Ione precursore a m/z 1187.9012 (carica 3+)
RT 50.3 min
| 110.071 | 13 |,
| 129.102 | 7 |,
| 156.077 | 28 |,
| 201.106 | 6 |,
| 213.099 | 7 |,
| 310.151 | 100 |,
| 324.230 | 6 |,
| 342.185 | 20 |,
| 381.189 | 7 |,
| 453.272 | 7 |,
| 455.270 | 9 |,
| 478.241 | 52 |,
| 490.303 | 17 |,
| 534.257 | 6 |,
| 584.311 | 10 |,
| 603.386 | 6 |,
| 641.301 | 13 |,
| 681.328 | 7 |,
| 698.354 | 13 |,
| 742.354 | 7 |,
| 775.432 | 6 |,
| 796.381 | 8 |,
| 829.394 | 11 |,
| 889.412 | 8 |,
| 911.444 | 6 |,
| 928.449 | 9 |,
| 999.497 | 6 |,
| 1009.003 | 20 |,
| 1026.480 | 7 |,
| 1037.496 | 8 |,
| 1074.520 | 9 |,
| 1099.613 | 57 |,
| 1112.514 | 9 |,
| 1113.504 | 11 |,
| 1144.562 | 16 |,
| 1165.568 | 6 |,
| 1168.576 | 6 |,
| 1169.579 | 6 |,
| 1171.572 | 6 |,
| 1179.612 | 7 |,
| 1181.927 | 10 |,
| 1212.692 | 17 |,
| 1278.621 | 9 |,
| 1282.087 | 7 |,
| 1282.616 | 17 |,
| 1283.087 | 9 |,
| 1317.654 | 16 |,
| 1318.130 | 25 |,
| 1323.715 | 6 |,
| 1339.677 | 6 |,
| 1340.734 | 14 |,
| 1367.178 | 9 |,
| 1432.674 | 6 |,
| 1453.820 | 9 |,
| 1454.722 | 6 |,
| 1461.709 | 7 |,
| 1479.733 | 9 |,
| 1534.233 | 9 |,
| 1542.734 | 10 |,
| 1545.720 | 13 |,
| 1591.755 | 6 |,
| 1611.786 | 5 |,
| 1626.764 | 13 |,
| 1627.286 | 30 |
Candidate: MPILENMVAGDKMDPVSAAHDLLSHFTYPAPGH
How sure: near certain, 99%
Matched intensity: 60%
Bond coverage: 22 of 32
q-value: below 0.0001
Precursor neutral mass: 3560.682 Da
Interpreted peaks: immonium H 110.07 | y1 156.08 | a2 201.11 | y2 213.10 | y3 310.15 | internal PIL 324.23 | b3 342.19 | y4 381.19 | internal PILE 453.27 | b4 455.27 | y5 478.24 | b5 584.31 | y6 641.30 | b6-NH3 681.33 | b6 698.35 | y7 742.35 | y14 2+ 796.38 | b7 829.39 | y8 889.41 | b8-NH3 911.44 | b8 928.45 | b9 999.50 | y19 2+ 1009.00 | y9 1026.48 | y10 1113.50 | b22 2+ 1168.58 | y24 2+ 1282.09 | b12-NH3 1282.62 | y12 1339.68 | y26 2+ 1367.18 | y27 2+ 1432.67 | y13 1454.72 | b28-NH3 2+ 1534.23 | b28 2+ 1542.73 | b14 1545.72 | y14 1591.76 | b30 2+ 1626.76

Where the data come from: The sample analysed here came from Akkermansia muciniphila ATCC BAA-835. Sample details: strain: MucT (ATCC BAA-835); material: cells; medium: basal medium; treatment: vehicle control; time: 21 h. enzyme=trypsin. Instrument and fragmentation method: Orbitrap Exploris 480, HCD.